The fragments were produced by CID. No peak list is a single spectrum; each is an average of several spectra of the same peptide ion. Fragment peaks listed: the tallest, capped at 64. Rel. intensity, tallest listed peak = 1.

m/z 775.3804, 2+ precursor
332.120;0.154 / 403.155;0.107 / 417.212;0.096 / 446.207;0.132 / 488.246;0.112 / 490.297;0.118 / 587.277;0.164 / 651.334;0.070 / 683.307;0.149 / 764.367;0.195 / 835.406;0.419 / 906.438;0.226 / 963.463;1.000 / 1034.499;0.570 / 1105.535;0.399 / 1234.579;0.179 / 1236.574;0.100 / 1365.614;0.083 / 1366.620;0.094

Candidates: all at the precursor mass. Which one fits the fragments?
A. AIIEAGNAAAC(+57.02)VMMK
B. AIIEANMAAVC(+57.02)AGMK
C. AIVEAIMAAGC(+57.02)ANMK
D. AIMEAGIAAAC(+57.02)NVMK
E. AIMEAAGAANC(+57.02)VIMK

Candidate E. b and y ions matched to peaks: 2 for A, 2 for B, 2 for C, 5 for D and 11 for E.

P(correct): 0.99
Peaks accounted for: int(MEA) = 332.12, int(MEAA) = 403.16, y4 = 490.30, b6 = 587.28, y13²⁺ = 683.31, y6 = 764.37, y7 = 835.41, y8 = 906.44, y9 = 963.46, y10 = 1034.50, y11 = 1105.54, y12 = 1234.58, y13 = 1365.61, y13 iso1 = 1366.62